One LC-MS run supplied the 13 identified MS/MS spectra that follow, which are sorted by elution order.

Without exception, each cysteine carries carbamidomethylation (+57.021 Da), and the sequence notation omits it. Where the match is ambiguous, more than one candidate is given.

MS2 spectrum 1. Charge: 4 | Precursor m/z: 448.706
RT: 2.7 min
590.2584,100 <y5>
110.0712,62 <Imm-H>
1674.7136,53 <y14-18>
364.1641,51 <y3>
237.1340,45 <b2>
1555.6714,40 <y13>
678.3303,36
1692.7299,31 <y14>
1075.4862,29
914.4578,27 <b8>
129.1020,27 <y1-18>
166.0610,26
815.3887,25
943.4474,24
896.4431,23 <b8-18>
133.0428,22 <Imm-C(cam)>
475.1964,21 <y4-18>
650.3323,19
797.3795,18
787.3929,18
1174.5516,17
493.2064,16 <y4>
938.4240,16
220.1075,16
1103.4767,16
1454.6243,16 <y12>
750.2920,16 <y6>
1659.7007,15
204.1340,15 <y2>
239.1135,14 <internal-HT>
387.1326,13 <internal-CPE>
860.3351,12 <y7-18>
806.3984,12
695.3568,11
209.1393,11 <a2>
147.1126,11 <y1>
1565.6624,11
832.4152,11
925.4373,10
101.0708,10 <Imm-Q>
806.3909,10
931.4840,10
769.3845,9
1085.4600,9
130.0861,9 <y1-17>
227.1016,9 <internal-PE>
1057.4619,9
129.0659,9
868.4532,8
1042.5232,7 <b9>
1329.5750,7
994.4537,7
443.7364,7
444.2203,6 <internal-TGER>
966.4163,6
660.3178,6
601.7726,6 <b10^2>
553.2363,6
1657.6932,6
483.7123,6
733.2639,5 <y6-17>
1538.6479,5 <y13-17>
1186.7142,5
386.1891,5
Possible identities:
1. VHTGERPHQCPECGK (secure, 99%)
Modified residues: only the fixed ones
Calculated mass: 1790.7941 Da
Cleavages seen: 10 of 14
Order not shown by the fragments: G4-H8

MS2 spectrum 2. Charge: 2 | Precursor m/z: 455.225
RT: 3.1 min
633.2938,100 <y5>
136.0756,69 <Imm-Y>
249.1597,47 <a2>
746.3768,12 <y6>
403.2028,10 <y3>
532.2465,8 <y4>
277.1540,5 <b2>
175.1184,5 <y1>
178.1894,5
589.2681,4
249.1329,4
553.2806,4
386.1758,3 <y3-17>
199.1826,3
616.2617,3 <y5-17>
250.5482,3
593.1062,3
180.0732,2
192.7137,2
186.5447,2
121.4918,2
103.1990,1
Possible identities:
1. YITENNR (secure, 99%)
Modified residues: none
Calculated mass: 908.4352 Da
Cleavages seen: 5 of 6
Order not shown by the fragments: none

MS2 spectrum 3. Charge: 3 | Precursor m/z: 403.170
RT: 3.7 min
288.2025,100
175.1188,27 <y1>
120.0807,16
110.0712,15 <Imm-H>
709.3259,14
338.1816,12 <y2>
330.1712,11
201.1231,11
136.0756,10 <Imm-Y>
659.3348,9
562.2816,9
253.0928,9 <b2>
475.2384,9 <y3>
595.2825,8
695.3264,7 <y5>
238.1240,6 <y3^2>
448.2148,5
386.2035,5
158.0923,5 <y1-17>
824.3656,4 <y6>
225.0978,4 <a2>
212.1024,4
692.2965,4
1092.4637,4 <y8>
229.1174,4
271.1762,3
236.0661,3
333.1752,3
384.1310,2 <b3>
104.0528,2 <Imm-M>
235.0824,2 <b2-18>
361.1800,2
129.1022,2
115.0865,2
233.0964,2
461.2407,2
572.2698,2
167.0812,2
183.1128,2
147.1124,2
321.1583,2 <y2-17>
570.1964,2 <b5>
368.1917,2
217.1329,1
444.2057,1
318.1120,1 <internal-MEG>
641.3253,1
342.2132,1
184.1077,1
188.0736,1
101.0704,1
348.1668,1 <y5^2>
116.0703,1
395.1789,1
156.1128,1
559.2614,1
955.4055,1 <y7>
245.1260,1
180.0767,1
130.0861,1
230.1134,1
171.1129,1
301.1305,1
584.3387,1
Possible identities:
1. DHMEGYHYR (secure, 99%)
Modified residues: none
Calculated mass: 1206.4876 Da
Cleavages seen: 8 of 8
Order not shown by the fragments: none

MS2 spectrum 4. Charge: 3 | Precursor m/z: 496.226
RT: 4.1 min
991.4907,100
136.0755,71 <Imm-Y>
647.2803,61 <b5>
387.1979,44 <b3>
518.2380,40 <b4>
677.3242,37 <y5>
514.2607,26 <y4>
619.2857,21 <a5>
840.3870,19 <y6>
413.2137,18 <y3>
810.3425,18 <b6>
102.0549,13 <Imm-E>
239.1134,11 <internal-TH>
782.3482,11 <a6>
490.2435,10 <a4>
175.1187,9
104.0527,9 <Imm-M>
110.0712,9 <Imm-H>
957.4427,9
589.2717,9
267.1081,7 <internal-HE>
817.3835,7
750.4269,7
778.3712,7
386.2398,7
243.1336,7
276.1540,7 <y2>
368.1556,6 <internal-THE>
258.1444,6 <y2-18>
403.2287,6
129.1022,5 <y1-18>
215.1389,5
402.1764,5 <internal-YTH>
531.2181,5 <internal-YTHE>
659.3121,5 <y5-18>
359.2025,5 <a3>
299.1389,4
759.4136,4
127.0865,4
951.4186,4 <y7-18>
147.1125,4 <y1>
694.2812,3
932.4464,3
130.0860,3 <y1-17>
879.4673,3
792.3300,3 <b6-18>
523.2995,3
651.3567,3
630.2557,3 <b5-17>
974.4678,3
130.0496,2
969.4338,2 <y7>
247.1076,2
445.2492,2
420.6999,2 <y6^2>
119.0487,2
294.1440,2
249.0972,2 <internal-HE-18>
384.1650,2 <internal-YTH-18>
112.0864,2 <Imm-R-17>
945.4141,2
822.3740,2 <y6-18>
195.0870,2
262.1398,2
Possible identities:
1. RTEMEYYTHEK (secure, 99%)
Modified residues: none
Calculated mass: 1485.6558 Da
Cleavages seen: 8 of 10
Order not shown by the fragments: R1-E3

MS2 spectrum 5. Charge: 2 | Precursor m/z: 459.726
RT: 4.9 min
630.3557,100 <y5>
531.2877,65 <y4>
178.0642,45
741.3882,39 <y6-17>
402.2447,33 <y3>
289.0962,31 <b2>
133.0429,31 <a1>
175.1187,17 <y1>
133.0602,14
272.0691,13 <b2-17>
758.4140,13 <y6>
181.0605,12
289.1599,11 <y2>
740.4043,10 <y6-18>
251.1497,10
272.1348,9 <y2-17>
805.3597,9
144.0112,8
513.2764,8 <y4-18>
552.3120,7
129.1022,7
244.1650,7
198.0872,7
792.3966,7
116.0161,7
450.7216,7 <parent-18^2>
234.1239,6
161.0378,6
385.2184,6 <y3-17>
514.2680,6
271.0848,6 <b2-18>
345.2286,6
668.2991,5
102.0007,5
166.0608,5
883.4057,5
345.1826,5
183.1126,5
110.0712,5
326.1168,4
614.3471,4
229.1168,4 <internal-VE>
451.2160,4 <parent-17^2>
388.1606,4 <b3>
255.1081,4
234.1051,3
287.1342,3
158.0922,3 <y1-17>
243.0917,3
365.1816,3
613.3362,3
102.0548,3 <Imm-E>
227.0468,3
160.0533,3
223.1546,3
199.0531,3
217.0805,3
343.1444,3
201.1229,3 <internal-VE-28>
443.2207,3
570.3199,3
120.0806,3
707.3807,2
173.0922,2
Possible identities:
1. CQVELNR (secure, 99%)
Modified residues: only the fixed ones
Calculated mass: 917.4389 Da
Cleavages seen: 6 of 6
Order not shown by the fragments: none

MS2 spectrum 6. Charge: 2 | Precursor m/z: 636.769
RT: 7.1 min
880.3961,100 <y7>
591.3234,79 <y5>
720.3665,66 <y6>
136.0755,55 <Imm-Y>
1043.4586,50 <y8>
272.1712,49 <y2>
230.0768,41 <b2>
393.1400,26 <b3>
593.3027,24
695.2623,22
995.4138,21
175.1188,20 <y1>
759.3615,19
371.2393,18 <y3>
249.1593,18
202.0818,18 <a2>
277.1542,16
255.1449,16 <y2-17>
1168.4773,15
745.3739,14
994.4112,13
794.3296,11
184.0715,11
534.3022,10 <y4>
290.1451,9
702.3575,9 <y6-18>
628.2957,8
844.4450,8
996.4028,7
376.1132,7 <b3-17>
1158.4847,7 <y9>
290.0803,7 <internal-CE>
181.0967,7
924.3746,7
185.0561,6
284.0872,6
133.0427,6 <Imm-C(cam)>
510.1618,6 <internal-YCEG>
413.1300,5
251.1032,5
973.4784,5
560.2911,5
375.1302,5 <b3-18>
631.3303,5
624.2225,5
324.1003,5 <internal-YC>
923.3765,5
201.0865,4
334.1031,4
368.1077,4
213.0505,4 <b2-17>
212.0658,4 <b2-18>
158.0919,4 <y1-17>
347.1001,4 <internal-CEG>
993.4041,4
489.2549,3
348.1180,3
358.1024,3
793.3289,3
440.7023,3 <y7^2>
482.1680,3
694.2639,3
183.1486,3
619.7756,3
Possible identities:
1. NDYCEGYVPR (secure, 99%)
Modified residues: only the fixed ones
Calculated mass: 1271.5241 Da
Cleavages seen: 9 of 9
Order not shown by the fragments: none

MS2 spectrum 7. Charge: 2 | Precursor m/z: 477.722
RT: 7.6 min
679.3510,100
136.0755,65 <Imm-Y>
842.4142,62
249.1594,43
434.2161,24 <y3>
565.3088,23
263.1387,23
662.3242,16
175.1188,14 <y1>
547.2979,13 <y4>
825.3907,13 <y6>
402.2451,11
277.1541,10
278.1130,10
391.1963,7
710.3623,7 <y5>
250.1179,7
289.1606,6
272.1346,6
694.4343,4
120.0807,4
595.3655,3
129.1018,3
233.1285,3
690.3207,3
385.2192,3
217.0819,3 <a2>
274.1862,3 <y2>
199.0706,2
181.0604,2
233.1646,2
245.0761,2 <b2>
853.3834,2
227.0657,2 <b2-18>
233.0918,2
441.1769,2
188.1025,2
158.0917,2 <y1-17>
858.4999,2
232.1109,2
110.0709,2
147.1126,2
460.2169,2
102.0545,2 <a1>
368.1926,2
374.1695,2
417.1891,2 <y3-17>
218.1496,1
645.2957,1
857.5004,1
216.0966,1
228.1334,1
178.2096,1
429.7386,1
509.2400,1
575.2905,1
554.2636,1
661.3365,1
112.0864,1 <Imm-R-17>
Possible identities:
1. EDYICVR (secure, 99%)
Modified residues: only the fixed ones
Calculated mass: 953.4277 Da
Cleavages seen: 6 of 6
Order not shown by the fragments: none

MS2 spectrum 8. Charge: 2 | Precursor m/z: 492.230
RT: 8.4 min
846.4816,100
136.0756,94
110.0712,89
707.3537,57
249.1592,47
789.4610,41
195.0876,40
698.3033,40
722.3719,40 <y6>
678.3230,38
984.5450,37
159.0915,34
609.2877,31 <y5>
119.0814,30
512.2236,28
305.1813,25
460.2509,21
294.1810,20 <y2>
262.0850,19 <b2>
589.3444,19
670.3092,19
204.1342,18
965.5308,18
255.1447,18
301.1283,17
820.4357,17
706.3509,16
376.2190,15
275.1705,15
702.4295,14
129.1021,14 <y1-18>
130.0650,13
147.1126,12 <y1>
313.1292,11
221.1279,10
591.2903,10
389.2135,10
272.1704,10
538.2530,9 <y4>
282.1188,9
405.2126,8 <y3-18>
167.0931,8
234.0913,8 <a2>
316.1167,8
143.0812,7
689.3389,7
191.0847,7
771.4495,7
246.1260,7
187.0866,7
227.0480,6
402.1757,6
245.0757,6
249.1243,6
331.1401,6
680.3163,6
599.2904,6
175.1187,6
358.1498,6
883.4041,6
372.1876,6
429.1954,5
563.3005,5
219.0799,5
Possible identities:
1. TCLADEFK (probable, 90%)
Modified residues: only the fixed ones
Calculated mass: 982.4430 Da
Cleavages seen: 5 of 7
Order not shown by the fragments: T1-C2, D5-E6

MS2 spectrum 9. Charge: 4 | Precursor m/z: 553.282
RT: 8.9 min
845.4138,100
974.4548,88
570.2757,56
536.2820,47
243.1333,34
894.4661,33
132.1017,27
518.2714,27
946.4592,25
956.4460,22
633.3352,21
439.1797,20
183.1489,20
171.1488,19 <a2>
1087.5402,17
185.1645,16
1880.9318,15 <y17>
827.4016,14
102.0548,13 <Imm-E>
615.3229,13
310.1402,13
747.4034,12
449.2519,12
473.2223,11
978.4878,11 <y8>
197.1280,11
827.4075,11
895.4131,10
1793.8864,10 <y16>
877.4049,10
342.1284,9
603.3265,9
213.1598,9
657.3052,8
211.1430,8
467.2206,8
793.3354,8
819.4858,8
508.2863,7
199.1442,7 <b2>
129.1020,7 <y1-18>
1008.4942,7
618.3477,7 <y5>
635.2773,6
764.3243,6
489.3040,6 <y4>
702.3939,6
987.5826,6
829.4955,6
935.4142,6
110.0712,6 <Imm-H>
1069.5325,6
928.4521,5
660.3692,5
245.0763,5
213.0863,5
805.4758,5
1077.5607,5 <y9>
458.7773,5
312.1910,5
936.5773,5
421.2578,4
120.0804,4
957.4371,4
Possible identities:
1. VVMSSGGHQHLVSCLETLQK (probable, 90%)
Modified residues: only the fixed ones
Calculated mass: 2209.0984 Da
Cleavages seen: 7 of 19
Order not shown by the fragments: S5-L11, S13-L15, T17-K20

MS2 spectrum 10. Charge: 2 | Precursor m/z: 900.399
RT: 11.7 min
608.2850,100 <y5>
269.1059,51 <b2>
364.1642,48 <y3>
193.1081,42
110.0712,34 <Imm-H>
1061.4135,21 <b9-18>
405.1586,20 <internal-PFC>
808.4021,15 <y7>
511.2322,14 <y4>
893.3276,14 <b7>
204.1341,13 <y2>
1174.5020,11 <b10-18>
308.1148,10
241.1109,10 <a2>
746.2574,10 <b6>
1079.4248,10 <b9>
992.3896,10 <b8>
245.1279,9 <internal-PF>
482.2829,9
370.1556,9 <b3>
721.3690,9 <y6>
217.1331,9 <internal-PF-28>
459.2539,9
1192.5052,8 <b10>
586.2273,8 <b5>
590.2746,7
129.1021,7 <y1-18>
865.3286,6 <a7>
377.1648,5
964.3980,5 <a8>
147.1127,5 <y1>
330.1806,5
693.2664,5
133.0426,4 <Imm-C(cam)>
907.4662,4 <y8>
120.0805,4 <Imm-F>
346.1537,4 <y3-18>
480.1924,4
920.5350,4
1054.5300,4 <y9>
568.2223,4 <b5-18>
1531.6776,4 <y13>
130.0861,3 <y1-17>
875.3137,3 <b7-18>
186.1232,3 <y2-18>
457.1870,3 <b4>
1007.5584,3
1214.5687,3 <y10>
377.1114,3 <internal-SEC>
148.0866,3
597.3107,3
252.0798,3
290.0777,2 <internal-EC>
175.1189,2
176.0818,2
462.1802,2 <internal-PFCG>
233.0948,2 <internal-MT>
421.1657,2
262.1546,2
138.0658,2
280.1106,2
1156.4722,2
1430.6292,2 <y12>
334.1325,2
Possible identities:
1. HMTSECFVSLPFCGK (secure, 99%)
Modified residues: only the fixed ones
Calculated mass: 1798.7841 Da
Cleavages seen: 13 of 14
Order not shown by the fragments: H1-M2

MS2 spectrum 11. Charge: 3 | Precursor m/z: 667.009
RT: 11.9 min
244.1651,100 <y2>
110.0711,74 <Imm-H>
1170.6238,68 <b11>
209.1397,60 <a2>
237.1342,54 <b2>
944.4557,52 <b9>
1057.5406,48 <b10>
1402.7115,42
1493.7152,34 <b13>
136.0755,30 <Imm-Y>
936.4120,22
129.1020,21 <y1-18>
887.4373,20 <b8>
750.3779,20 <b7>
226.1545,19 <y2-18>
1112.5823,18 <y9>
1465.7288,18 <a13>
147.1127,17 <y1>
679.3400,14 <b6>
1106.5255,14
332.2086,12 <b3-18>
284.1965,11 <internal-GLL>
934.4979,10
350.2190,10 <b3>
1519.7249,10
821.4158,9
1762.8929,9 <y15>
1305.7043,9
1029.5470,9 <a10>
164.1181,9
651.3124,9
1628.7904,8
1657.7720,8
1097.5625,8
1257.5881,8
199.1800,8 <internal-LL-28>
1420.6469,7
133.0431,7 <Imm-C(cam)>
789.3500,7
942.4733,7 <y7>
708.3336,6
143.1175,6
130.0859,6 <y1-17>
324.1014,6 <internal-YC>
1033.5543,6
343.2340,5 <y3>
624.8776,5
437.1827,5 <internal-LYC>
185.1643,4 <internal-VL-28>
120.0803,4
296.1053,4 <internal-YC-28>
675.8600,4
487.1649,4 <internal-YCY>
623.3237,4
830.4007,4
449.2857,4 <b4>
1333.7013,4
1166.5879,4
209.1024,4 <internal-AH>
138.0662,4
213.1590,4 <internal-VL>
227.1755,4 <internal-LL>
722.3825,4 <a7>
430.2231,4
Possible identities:
1. HVLVDDAHGLLYCYVPK (secure, 99%)
Modified residues: only the fixed ones
Calculated mass: 1998.0033 Da
Cleavages seen: 13 of 16
Order not shown by the fragments: H1-V2, Y12-C13

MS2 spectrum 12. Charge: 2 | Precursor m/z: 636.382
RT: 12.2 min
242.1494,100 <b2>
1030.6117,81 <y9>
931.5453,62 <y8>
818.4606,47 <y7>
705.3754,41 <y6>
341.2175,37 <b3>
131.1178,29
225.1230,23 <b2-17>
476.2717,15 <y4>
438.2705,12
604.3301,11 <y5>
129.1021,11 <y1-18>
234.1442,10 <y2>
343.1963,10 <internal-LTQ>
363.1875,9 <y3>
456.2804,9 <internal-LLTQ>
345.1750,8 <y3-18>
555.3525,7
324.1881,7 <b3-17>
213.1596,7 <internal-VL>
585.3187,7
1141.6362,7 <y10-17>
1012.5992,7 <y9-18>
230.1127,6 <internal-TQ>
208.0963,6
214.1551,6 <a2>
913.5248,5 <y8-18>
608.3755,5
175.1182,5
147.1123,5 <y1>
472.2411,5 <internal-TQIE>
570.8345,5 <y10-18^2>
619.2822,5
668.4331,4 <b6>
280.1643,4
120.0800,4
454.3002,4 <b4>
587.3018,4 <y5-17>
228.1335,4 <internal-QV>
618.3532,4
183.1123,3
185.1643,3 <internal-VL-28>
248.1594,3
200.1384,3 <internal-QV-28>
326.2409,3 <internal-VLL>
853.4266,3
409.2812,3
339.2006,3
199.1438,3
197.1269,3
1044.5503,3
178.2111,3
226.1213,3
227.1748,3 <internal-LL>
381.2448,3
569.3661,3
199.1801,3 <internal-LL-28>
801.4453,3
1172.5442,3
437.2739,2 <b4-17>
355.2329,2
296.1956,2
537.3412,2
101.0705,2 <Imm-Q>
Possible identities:
1. LQVLLTQIESK (secure, 99%)
Modified residues: none
Calculated mass: 1270.7497 Da
Cleavages seen: 9 of 10
Order not shown by the fragments: L1-Q2

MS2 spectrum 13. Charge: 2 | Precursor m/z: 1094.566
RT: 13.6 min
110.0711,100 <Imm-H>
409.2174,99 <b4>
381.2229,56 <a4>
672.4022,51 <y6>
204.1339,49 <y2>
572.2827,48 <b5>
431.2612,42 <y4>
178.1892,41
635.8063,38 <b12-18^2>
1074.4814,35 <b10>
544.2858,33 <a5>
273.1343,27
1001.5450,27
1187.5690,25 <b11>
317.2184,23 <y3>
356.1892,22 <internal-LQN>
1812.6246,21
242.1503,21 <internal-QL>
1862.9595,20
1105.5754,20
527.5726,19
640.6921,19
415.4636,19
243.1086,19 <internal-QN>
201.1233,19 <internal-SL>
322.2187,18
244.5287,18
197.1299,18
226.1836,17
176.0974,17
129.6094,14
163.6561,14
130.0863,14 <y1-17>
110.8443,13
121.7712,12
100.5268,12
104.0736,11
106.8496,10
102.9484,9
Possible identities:
1. ASLHYTGESQLTEVLQNLGK (probable, 90%)
Modified residues: none
Calculated mass: 2187.1172 Da
Cleavages seen: 8 of 19
Order not shown by the fragments: A1-H4, T6-Q10, T12-V14, L15-Q16, G19-K20

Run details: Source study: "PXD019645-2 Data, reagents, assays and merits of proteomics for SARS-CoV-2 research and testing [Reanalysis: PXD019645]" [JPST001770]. Cell line proteomes, deep-scale with peptide fractionation; LC-MS/MS on an Orbitrap Fusion Lumos; reanalysed with MaxQuant. For digestion, trypsin was used. Instrument for these spectra: Orbitrap Fusion Lumos.